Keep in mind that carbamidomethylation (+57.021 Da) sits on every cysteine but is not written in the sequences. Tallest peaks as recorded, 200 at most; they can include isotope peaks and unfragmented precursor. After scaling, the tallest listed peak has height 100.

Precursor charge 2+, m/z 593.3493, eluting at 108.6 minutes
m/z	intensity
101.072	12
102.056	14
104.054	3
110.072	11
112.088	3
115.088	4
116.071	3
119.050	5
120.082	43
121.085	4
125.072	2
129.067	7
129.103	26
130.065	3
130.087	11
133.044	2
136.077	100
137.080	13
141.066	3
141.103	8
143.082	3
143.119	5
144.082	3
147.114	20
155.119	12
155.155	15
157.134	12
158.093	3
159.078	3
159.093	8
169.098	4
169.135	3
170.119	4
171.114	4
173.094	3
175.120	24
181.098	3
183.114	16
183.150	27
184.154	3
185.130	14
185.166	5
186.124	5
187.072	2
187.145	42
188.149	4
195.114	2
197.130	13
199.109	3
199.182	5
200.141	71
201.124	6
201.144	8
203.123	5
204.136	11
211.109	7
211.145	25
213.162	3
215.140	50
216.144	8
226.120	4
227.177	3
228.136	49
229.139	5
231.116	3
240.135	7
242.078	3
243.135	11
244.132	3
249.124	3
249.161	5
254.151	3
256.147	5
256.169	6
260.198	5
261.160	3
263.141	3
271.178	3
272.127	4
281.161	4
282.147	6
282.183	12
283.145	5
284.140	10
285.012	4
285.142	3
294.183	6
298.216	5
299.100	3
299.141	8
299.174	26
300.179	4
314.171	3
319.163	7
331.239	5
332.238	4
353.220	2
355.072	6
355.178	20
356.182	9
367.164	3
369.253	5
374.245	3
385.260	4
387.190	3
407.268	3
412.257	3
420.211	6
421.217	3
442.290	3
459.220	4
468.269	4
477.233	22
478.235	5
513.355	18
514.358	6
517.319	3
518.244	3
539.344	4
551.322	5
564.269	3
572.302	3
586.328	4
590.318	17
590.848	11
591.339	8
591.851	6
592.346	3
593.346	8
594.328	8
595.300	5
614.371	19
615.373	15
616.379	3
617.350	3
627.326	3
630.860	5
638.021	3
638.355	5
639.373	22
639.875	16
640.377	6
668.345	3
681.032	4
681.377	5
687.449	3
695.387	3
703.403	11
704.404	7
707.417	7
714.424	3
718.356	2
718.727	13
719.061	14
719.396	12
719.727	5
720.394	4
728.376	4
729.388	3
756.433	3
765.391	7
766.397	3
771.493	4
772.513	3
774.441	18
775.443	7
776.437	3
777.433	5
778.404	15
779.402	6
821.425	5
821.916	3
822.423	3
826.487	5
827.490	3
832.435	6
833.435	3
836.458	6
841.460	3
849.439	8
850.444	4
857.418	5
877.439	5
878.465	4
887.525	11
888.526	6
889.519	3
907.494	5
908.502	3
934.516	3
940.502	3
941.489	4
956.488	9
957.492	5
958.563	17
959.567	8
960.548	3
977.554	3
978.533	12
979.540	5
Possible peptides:
1) NLALALLGTDGK (very high)
Monoisotopic mass: 1184.6765 Da; Precursor error: +6.4 ppm; Explained intensity: 27%; Backbone bonds with an ion: 10 of 11; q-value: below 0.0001; Source protein: Mitochondrial 15S rRNA processing factor CCM1 (PPR7, A0A1D8PIL7); Residues: 138-149; Stretches of unproven order: N1-L2
Fragment assignments: 129.103 y1-H2O+; 130.087 y1-NH3+; 147.114 y1+; 186.124 y2-H2O+; 200.141 a2+; 201.144 a2+ isotope; 204.136 y2+; 211.109 b2-NH3+; 228.136 b2+; 229.139 b2+ isotope; 256.169 internal ALA; 271.178 a3+; 281.161 b3-H2O+; 282.147 b3-NH3+; 298.216 internal LAL; 299.174 b3+; 300.179 b3+ isotope; 319.163 y3+; 369.253 internal LALA; 387.190 internal LGTD; 412.257 b4+; 420.211 y4+; 421.217 y4+ isotope; 459.220 y5-H2O+; 477.233 y5+; 478.235 y5+ isotope; 572.302 y6-H2O+; 590.318 y6+; 593.346 p++; 703.403 y7+; 704.404 y7+ isotope; 756.433 y8-H2O+; 774.441 y8+; 775.443 y8+ isotope; 887.525 y9+; 888.526 y9+ isotope; 958.563 y10+; 959.567 y10+ isotope
Likely interfering peptide: EIYYPWAIK, 2+, precursor 591.82. Ions: 243.135 b2+; 260.198 y2+; 331.239 y3+; 517.319 y4+; 614.371 y5+; 777.433 y6+; 940.502 y7+

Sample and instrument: Sample from Candida albicans. Conditions of this sample: material: isolated mitochondria; extract: FASP trypsin digest. Protease for the digest: trypsin. Measured on LTQ Orbitrap Elite (HCD).